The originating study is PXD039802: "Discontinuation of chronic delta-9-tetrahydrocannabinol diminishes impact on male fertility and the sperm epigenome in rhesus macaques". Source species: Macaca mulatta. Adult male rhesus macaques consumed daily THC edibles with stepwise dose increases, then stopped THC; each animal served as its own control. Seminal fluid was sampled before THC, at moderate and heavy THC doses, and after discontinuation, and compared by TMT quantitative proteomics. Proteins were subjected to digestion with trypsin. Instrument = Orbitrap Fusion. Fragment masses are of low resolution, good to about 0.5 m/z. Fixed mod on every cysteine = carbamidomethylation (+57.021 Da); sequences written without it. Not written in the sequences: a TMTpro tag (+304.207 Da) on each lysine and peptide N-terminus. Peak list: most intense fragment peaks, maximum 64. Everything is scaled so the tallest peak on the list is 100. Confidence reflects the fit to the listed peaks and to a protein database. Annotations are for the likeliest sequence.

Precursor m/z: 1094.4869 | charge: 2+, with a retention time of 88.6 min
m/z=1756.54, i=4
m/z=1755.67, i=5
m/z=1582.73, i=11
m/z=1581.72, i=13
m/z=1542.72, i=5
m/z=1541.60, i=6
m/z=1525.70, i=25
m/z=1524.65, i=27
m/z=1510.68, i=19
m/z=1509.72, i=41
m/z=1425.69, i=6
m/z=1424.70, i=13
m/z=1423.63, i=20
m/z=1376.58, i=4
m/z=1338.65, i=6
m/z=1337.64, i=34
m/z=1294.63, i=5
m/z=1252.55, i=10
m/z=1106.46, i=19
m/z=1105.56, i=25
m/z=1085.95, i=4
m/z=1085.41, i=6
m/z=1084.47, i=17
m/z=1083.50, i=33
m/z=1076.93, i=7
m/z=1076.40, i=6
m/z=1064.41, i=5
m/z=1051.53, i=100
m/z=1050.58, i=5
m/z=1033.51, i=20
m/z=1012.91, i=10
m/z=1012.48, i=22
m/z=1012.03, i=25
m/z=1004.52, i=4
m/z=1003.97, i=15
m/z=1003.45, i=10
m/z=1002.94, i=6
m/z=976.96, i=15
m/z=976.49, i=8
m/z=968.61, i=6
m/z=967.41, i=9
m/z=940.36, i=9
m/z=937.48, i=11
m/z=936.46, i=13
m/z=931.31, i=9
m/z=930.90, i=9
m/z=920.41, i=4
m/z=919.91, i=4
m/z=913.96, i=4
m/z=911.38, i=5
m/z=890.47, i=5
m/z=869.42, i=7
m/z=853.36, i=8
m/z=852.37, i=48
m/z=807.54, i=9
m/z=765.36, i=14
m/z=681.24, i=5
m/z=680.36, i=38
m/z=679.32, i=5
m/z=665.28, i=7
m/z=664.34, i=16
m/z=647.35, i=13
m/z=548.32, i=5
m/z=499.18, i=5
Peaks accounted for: y_6+ at 664.34, y_7+ at 765.36, y_10+ at 1105.56, y_11+ at 1252.55, y_13+ at 1541.60, y_15+ at 1755.67, b_2+ at 548.32, b_3+ at 647.35, b_4+ at 807.54, b_5+ at 936.46, b_6+ at 1083.50, b_8+ at 1294.63, b_9+ at 1423.63, b_10+ at 1524.65, b_11+ at 1581.72, y_6+ M+1 at 665.28, b_6+ M+1 at 1084.47, y_10+ M+1 at 1106.46, b_9+ M+1 at 1424.70, b_10+ M+1 at 1525.70, y_13+ M+1 at 1542.72, b_11+ M+1 at 1582.73, y_15+ M+1 at 1756.54
Candidate sequences:
#1 QDVCEM(+15.99)PNETGPCLAF [high, 99%]
PTMs: oxidation on M6 | Molecular formula: C85[13C]7H143N21[15N]2O32S3 | Calculated mass: 2186.9607 Da | Backbone bonds with an ion: 10 of 15 | Neutral mass: 2186.959 Da | Specificity: one end was not made by the enzyme | Stretches of unproven order: P7-N8, P12-F16